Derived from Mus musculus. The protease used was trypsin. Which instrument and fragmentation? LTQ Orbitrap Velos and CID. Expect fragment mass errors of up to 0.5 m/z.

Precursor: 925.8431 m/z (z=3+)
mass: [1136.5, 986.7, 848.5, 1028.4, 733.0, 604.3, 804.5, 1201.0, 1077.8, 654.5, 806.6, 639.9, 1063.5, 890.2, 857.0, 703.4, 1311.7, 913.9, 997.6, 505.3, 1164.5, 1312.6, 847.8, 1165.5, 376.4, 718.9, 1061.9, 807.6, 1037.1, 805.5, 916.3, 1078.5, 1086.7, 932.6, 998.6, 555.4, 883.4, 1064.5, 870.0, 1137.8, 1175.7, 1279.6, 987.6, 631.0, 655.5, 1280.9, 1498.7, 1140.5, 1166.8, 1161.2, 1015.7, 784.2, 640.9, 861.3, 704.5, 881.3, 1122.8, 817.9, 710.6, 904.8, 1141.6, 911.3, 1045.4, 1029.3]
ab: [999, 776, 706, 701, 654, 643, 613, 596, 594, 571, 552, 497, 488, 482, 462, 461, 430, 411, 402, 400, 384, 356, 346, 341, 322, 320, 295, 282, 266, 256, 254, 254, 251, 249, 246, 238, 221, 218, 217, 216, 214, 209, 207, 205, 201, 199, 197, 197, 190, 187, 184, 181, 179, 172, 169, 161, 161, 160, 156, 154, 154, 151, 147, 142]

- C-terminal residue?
  Lysine, K.

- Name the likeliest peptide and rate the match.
  (+229.16)-LLVVPMDGSHWFTMQTVVEK(+229.16)
Estimated confidence: very high, 99%

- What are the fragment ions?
  y1 376.4; y2 505.3; b3 555.4; y3 604.3; b10-H2O++ 631.0; b10++ 639.9; b4 654.5; b4 13C 655.5; y4 703.4; y4 13C 704.5; b11++ 733.0; y5 804.5; y5 13C 805.5; b12++ 806.6; y11++ 817.9; b13++ 857.0; y12++ 861.3; y13++ 890.2; y6 932.6; b15++ 986.7; b7 997.6; b7 13C 998.6; b16++ 1037.1; y16++ 1061.9; y7 1063.5; y7 13C 1064.5; b17++ 1086.7; b18++ 1136.5; y8 1164.5; y8 13C 1165.5; b19++ 1201.0; y9 1311.7; y9 13C 1312.6

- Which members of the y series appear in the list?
  y1, y2, y3, y4, y5, y6, y7, y8, y9, y11, y12, y13 and y16.